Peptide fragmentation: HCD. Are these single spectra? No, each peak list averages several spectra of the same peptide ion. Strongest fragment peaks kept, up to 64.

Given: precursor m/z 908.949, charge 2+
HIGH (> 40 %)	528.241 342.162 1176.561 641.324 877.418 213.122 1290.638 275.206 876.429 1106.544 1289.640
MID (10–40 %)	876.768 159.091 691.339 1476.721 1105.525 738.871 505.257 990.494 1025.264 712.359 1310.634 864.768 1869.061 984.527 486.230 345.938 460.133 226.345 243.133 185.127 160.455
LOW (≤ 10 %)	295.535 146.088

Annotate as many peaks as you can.
275.206  y2 +KK
505.257  y4 +DD
691.339  y5 +W
877.418  y6 +W
990.494  y7 +I
1105.525  y8 +D
1176.561  y9 +A
1289.640  y10 +L
213.122  b2 +A(fo)L
342.162  b3 +E
528.241  b4 +W
641.324  b5 +L
712.359  b6 +A
185.127  a2
243.133  LE internal
486.230  WLAD internal
159.091  imm(W)
1290.638  y10 iso1

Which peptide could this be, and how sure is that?
A(fo)LEWLADIWWDDKK (confident, 99%)

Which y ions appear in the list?
y2, y4, y5, y6, y7, y8, y9 and y10.

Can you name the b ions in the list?
b2, b3, b4, b5 and b6.

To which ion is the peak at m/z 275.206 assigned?
m/z 275.206, ion y2, the last 2 residues (KK), charge 1+.